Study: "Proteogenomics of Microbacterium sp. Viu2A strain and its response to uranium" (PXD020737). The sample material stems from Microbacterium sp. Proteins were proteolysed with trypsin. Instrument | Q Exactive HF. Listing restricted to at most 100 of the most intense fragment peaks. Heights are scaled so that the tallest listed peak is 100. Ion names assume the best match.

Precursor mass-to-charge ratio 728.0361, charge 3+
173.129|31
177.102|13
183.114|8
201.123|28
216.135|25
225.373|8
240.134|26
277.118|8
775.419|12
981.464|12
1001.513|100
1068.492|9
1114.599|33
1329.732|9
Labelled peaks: y7 at 775.419 | y9 at 1001.513 | y10 at 1114.599 | y12 at 1329.732 | b2 at 201.123 | b10 at 1068.492 | b2-H2O at 183.114 | b3-H2O at 240.134 | a2 at 173.129 | int(SK) at 216.135 | int(FE) at 277.118
Peptide candidates:
#1 LSGFGDFESKLPEGLTDELK (fairly confident)
Elemental formula: C98H152N22O34
Cleavages seen: 5 of 19
Observed mass: 2181.086 Da
Residues whose order the peaks leave open: L1-S2, G3-E8, S9-K10, P12-E13, G14-K20